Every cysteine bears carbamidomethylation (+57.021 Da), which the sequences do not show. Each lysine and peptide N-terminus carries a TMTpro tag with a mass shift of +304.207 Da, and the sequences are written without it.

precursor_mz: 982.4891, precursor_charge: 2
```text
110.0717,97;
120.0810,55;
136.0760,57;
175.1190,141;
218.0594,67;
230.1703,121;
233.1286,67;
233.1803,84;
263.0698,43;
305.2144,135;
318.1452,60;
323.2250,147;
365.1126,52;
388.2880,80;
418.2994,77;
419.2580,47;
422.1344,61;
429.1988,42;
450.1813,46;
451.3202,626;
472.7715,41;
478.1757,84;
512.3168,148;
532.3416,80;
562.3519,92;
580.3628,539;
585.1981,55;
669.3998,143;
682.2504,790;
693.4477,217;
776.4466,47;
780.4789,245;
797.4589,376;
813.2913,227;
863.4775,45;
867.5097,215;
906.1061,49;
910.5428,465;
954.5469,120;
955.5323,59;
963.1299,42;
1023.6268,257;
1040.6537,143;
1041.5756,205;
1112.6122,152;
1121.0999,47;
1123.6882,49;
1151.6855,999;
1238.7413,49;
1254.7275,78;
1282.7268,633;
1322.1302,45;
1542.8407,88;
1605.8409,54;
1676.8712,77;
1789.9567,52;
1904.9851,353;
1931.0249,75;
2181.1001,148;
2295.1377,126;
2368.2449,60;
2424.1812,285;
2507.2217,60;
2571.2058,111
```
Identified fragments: imm H (110.0717), imm Y (136.0760), int(GC) (218.0594), whole tag (305.2144), int(PYG) (318.1452), y3 (365.1126), b1 (419.2580), y4 (422.1344), int(PYGC) (478.1757), b2 (532.3416), y5 (585.1981), b3 (669.3998), y6 (682.2504), b4 (797.4589), y7 (813.2913), b5 (910.5428), b6 (1023.6268), a7 (1123.6882), b7 (1151.6855), a8 (1254.7275), b8 (1282.7268), b10 (1542.8407)
Potential peptides: {"NLHQLLQMPYGCGE": 0.99}
Mods: only the fixed ones
Molecular formula: C79[13C]7H135N21[15N]2O25S2
Precursor error: +1.0 ppm
Intensity explained: 47%
Cleavages seen: 11 of 13
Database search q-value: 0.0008
Species: Python bivittatus
Peptide ends: one end was not made by the enzyme
Order not shown by the fragments: C12-E14

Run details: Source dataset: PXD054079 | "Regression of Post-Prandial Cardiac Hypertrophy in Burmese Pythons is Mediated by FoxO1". Taxonomy: Python bivittatus. For digestion, trypsin was used. Recorded on Q Exactive HF-X. The peak lists were processed by MaxQuant, which moves fragments of known charge to their 1+ m/z.